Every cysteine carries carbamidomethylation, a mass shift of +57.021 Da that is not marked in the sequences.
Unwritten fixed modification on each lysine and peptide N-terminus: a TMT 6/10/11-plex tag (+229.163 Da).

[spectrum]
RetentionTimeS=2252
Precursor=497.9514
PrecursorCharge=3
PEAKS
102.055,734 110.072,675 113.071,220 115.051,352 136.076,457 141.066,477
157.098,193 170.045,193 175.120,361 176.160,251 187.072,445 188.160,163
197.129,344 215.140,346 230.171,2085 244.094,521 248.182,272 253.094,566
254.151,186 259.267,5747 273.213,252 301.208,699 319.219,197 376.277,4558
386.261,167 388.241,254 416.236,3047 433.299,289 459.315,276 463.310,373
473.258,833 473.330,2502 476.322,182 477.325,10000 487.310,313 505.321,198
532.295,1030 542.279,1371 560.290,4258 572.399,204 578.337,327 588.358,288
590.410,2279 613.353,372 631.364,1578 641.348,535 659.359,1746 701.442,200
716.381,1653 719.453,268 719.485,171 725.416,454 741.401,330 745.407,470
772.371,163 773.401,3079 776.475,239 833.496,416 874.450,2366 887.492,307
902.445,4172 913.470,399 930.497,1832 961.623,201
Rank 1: AN[Deamidated]GSVGGEITK, 99%
Mods: deamidation on N2
Molecular formula: C58[13C]8H112N14[15N]2O22
Mass error: -1.5 ppm
Share of listed intensity explained: 73%
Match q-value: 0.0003
Order not shown by the fragments: none
Identified fragments: 477.325 -> y2; 376.277 -> y1; 560.290 -> b4; 902.445 -> b8; 773.401 -> b7; 416.236 -> b2; 874.450 -> a8; 590.410 -> y3; 230.171 -> tag ion; 659.359 -> b5; 716.381 -> b6; 631.364 -> a5; 542.279 -> b4-18; 532.295 -> a4; 473.258 -> b3; 102.055 -> imm(E); 301.208 -> b1; 641.348 -> b5-18; 244.094 -> internal GGE; 745.407 -> a7; 187.072 -> internal GE; 833.496 -> y6; 115.051 -> internal GG; 215.140 -> internal IT; 197.129 -> internal IT-18; 459.315 -> y2-18; 719.453 -> y4; 388.241 -> a2; 273.213 -> a1; 776.475 -> y5; 572.399 -> y3-18; 701.442 -> y4-18; 157.098 -> internal VG

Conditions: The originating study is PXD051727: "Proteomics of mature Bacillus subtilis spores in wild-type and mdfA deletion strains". Species of origin: Bacillus subtilis PY79. Recorded for this sample: strain: PY79; material: mature spores; extract: high pH reversed-phase peptide fraction; fraction: 1. The peptides result from digestion with trypsin. MS/MS acquired on Orbitrap Fusion.